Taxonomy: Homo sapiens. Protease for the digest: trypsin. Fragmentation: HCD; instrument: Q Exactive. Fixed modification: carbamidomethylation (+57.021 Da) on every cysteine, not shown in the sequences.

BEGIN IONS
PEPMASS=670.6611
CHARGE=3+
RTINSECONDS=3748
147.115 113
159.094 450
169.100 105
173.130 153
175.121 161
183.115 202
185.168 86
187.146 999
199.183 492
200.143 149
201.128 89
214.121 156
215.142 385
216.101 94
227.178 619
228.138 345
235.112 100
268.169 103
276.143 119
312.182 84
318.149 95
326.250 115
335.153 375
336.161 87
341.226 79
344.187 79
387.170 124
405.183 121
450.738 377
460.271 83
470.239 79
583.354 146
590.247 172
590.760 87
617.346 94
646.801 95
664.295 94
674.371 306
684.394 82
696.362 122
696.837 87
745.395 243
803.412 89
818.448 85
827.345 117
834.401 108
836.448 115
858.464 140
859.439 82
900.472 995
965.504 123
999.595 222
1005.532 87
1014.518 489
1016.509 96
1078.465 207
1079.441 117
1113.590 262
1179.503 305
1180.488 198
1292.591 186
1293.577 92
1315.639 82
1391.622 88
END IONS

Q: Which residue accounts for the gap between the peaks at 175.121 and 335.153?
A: Observed difference: 160.032. Matching residue: cysteine (C) with carbamidomethylation. Residue mass: 160.031.

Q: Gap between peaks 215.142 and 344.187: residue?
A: The peaks are 129.045 apart, matching glutamate (E) with residue mass 129.043.

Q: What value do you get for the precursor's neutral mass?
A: 2008.961 Da, which is the difference m/z − 1.00728 multiplied by 3.

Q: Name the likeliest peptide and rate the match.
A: TLEFQVITGGHYDVDCR
ID confidence: 99%

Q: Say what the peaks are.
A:
y1 175.12
y2 335.15
y6 827.35
y9 1078.47
y10 1179.50
y10++ 590.25
y11 1292.59
y11++ 646.80
b2 215.14
b3 344.19
a2 187.15
internal TGG 216.10
internal EFQ-H2O 387.17
internal EFQ 405.18

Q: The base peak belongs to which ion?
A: m/z 187.146 is identified as a2, representing the first 2 residues (TL), charge 1+, minus CO.

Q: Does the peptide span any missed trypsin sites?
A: Missed cleavages: none.